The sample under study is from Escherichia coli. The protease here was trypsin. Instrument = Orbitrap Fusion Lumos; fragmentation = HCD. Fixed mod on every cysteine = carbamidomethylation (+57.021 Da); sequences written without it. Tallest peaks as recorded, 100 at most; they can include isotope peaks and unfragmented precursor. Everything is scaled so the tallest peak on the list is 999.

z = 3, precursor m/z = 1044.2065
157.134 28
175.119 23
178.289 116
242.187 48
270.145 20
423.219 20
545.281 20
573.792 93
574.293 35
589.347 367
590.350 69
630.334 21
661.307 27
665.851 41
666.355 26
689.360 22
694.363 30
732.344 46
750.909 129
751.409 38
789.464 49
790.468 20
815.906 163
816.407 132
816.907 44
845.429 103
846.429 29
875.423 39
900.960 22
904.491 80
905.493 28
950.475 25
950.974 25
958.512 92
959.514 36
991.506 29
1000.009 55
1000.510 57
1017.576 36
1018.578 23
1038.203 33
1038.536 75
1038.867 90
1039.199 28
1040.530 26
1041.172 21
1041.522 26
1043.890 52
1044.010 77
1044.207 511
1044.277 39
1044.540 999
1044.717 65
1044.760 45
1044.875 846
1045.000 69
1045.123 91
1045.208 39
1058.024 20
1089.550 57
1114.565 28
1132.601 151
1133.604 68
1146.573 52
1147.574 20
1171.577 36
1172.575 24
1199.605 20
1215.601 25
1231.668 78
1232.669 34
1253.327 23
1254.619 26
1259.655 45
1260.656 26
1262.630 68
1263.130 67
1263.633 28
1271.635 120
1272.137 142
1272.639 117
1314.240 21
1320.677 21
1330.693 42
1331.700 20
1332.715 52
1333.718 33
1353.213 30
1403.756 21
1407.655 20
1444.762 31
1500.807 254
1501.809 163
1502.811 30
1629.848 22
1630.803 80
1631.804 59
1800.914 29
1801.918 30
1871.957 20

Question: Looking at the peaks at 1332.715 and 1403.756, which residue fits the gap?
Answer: The interval measures 71.041 and matches alanine (A), residue mass 71.037.

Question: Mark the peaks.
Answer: 175.119 (y1), 589.347 (y5), 789.464 (y7), 904.491 (y8), 1017.576 (y9), 1132.601 (y10), 1231.668 (y11), 1332.715 (y12), 1403.756 (y13), 1500.807 (y14), 750.909 (y14 2+), 1629.848 (y15), 1800.914 (y17), 900.960 (y17 2+), 1871.957 (y18), 661.307 (b6), 732.344 (b7), 845.429 (b8), 423.219 (b8 2+), 958.512 (b9), 1089.550 (b10), 545.281 (b10 2+), 1146.573 (b11), 573.792 (b11 2+), 1259.655 (b12), 630.334 (b12 2+), 1330.693 (b13), 665.851 (b13 2+), 694.363 (b14 2+), 1630.803 (b16), 815.906 (b16 2+), 950.475 (b19 2+), 1000.009 (b20 2+), 1171.577 (b23 2+), 1271.635 (b25 2+), 1262.630 (b25-H2O 2+), 1038.203 (p-H2O 3+), 1038.536 (p-NH3 3+), 1044.207 (p 3+), 270.145 (int. PAT), 574.293 (b11 2+ 13C), 590.350 (y5 13C), 666.355 (b13 2+ 13C), 751.409 (y14 2+ 13C), 790.468 (y7 13C), 816.407 (b16 2+ 13C), 816.907 (b16 2+ 13C2), 846.429 (b8 13C), 905.493 (y8 13C), 950.974 (b19 2+ 13C), 959.514 (b9 13C), 1000.510 (b20 2+ 13C), 1018.578 (y9 13C), 1038.867 (p-NH3 3+ 13C), 1039.199 (p-NH3 3+ 13C2), 1044.540 (p 3+ 13C), 1044.875 (p 3+ 13C2), 1045.208 (p 3+ 13C3), 1133.604 (y10 13C), 1147.574 (b11 13C), 1232.669 (y11 13C), 1260.656 (b12 13C), 1263.130 (b25-H2O 2+ 13C), 1263.633 (b25-H2O 2+ 13C2), 1272.137 (b25 2+ 13C), 1272.639 (b25 2+ 13C2), 1331.700 (b13 13C), 1333.718 (y12 13C), 1501.809 (y14 13C), 1502.811 (y14 13C2), 1631.804 (b16 13C), 1801.918 (y17 13C)

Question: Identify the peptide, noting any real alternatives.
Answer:
1. GHHTDIAIIMGLAGNEPATVDIDSIPGFIR - firm

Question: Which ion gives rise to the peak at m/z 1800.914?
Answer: The ion observed at m/z 1800.914 is y17. It represents the last 17 residues (GNEPATVDIDSIPGFIR), charge 1+.

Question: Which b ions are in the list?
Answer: b6, b7, b8, b9, b10, b11, b12, b13, b14, b16, b19, b20, b23 and b25.